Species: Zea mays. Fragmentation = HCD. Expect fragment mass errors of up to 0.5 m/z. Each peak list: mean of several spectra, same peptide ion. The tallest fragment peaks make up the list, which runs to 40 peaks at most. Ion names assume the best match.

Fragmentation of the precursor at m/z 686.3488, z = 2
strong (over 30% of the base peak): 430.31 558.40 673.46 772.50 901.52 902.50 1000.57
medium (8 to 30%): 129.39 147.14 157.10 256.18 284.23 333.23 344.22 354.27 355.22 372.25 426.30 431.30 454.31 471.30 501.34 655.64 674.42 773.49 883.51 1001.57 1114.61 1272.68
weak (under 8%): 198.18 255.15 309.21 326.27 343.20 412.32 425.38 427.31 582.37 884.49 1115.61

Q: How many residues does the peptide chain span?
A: 13 residues.

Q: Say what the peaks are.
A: 430.31 -> y3 | 901.52 -> y8 | 772.50 -> y7 | 558.40 -> y5 | 673.46 -> y6 | 902.50 -> y8 M+1 | 1000.57 -> y9 | 355.22 -> b4-17 | 372.25 -> b4 | 1114.61 -> y10 | 883.51 -> y8-18 | 431.30 -> y3 M+1 | 333.23 -> y2 | 773.49 -> y7 M+1 | 354.27 -> b4-18 | 454.31 -> b5-17 | 1001.57 -> y9 M+1 | 1272.68 -> y12 | 344.22 -> a4 | 157.10 -> b2 | 501.34 -> y4 | 674.42 -> y6 M+1 | 471.30 -> b5 | 147.14 -> y1 | 412.32 -> y3-18 | 582.37 -> b6-18 | 1115.61 -> y10 M+1

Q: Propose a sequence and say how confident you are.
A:
1. VGTNVEVDGAPWK (99%)

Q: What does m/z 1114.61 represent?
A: m/z 1114.61 corresponds to y10, i.e. the last 10 residues (NVEVDGAPWK), charge 1+.